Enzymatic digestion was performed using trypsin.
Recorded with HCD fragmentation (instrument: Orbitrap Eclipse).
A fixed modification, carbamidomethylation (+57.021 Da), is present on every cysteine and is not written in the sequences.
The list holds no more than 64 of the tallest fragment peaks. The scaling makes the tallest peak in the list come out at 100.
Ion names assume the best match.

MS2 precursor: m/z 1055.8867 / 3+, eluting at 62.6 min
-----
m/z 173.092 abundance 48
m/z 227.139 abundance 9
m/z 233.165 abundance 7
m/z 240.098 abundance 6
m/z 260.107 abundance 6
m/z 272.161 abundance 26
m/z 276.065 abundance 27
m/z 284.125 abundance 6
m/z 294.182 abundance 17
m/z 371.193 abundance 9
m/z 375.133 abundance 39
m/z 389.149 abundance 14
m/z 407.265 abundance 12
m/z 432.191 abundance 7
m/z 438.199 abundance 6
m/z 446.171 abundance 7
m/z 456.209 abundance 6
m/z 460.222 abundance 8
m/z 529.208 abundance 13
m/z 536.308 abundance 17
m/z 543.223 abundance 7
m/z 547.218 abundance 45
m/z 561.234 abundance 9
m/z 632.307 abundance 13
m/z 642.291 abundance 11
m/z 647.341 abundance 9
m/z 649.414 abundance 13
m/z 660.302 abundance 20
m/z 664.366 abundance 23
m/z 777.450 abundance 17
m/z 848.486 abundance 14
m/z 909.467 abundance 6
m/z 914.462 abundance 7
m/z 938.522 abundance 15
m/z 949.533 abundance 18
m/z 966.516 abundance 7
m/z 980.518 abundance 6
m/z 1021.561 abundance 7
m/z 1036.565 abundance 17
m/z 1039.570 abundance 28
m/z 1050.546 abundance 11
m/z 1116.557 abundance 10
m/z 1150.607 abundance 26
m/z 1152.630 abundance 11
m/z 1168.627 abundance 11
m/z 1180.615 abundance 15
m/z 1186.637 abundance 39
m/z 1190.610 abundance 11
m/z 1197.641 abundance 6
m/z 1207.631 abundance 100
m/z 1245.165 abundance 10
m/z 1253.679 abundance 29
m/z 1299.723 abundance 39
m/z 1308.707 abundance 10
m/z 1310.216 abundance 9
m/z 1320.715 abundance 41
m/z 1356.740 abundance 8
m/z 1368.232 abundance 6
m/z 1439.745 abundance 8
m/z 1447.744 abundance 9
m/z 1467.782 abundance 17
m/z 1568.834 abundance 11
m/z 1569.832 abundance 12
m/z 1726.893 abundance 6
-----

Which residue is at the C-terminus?
Lysine, symbol K.

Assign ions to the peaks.
294.18 -> y2 +FK | 407.27 -> y3 +L | 536.31 -> y4 +E | 664.37 -> y5 +Q | 777.45 -> y6 +I | 848.49 -> y7 +A | 949.53 -> y8 +T | 1036.57 -> y9 +S | 1150.61 -> y10 +N | 1207.63 -> y11 +G | 1320.72 -> y12 +I | 1467.78 -> y13 +F | 1568.83 -> y14 +T | 1726.89 -> y16 +SA | 1253.68 -> y23^2 | 1310.22 -> y24^2 +I | 1447.74 -> y26^2 +CD | 173.09 -> b2 +TA | 272.16 -> b3 +V | 432.19 -> b4 +C | 547.22 -> b5 +D | 660.30 -> b6 +I | 1180.62 -> b11 | 1308.71 -> b12 +K | 1439.75 -> b13 +M | 647.34 -> y5-NH3 | 1190.61 -> y11-NH3 | 1245.17 -> y23-NH3^2 | 529.21 -> b5-H2O | 642.29 -> b6-H2O | 914.46 -> b17-H2O^2 | 632.31 -> a6 | 260.11 -> internal-VC | 276.07 -> internal-CD | 371.19 -> internal-IQE | 375.13 -> internal-VCD | 389.15 -> internal-CDI | 446.17 -> internal-AVCD | 649.41 -> internal-PPRGLK | 1569.83 -> y14 isotope

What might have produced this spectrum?
#1 TAVCDIPPRGLKMSATFIGNSTAIQELFK: secure, 99%

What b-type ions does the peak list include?
b2, b3, b4, b5, b6, b11, b12 and b13.

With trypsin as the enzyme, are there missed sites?
After R9 and K12; 2 in total.

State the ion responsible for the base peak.
m/z 1207.631 is identified as y11, representing the last 11 residues (GNSTAIQELFK), charge 1+.

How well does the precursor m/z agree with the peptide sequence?
The calculated m/z is 1055.8860, so the error is +0.6 ppm.